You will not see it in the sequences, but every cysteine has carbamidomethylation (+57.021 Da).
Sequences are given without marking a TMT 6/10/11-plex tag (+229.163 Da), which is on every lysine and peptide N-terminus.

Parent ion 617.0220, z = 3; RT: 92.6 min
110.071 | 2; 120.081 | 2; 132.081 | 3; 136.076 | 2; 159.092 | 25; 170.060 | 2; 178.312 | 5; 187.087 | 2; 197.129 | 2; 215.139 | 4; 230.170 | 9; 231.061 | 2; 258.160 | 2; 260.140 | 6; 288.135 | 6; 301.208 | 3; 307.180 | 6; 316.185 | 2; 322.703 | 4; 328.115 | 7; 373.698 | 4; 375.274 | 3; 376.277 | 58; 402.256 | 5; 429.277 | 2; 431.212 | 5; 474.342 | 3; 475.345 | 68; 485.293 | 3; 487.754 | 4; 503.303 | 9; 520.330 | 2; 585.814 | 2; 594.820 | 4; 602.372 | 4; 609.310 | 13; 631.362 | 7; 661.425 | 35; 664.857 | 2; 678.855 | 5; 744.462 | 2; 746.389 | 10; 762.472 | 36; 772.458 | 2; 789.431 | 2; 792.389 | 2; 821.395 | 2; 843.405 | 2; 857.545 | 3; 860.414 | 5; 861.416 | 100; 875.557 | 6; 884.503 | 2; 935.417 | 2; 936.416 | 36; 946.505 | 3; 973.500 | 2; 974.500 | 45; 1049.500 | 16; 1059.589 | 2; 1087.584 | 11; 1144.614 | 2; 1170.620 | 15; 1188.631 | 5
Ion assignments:
| m/z | ion |
|---|---|
| 376.277 | y1 +K |
| 475.345 | y2 +V |
| 661.425 | y3 +W |
| 762.472 | y4 +T |
| 875.557 | y5 +L |
| 301.208 | b1 +A |
| 402.256 | b2 +T |
| 503.303 | b3 +T |
| 631.362 | b4 +Q |
| 746.389 | b5 +D |
| 861.416 | b6 +D |
| 974.500 | b7 +L |
| 1087.584 | b8 +L |
| 1188.631 | b9 +T |
| 322.703 | y3-NH3²⁺ |
| 744.462 | y4-H2O |
| 857.545 | y5-H2O |
| 429.277 | y5-H2O²⁺ |
| 485.293 | b3-H2O |
| 843.405 | b6-H2O |
| 1170.620 | b9-H2O |
| 946.505 | a7 |
| 1059.589 | a8 |
| 197.129 | internal LT-H2O |
| 215.139 | internal LT |
| 231.061 | internal DD |
| 260.140 | internal TW-CO |
| 288.135 | internal TW |
| 159.092 | immonium W |
| 230.170 | cleaved tag |
Putative peptide: ATTQDDLLTWVK (secure)
Modified residues: only the fixed ones; Elemental formula: C78[13C]8H139N17[15N]2O25; Monoisotopic mass: 1848.0399 Da; Backbone bonds with an ion: 11 of 11; Cleavage: one end was not made by the enzyme; Order not shown by the fragments: none

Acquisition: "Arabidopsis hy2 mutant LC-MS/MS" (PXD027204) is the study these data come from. The sample material stems from Arabidopsis thaliana. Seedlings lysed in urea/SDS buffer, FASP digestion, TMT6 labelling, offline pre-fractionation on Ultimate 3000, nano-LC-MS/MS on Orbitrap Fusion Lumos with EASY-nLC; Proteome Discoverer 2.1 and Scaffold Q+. Sample conditions: strain: Col-4; material: seedlings; genotype: wild type; medium: half-strength Murashige and Skoog, 1% sucrose, agar; fraction: 5. The digestion used trypsin. Fragmentation by HCD; spectra measured on Orbitrap Fusion Lumos.